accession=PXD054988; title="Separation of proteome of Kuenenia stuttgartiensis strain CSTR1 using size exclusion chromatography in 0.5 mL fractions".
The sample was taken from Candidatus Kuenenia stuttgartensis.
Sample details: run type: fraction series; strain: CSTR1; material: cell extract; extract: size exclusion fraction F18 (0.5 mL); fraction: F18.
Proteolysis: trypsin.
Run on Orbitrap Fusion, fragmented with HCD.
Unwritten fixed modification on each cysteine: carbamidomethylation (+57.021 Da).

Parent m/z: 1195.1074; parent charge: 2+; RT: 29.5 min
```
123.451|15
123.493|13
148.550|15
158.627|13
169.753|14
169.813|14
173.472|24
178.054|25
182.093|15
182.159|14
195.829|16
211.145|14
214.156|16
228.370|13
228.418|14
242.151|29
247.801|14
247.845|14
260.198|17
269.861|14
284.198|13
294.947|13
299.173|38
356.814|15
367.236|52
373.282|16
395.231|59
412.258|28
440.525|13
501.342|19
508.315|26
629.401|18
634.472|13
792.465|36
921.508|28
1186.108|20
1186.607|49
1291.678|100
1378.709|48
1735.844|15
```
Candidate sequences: {"QLGILENNESPCLEYQQIIK": "99%"}
Modified residues: only the fixed ones | Formula: C104H169N27O35S | Calculated mass: 2388.1995 Da | Share of listed intensity explained: 61% | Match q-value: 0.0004 | From protein: Methionine--tRNA ligase (metG, Q1PYG9) | Taxon: Kuenenia stuttgartiensis | Observed mass: 2388.200 Da | Order not shown by the fragments: Q1-L2, L5-E6, N7-E9, P11-L13, I19-K20
What each peak is: 260.198 = y2, 373.282 = y3, 501.342 = y4, 629.401 = y5, 792.465 = y6, 921.508 = y7, 1291.678 = y10, 1378.709 = y11, 1735.844 = y14, 242.151 = b2, 299.173 = b3, 412.258 = b4, 395.231 = b4-NH3, 508.315 = b5-NH3, 214.156 = a2, 1186.108 = precursor-H2O^2, 1186.607 = precursor-NH3^2, 284.198 = int LGI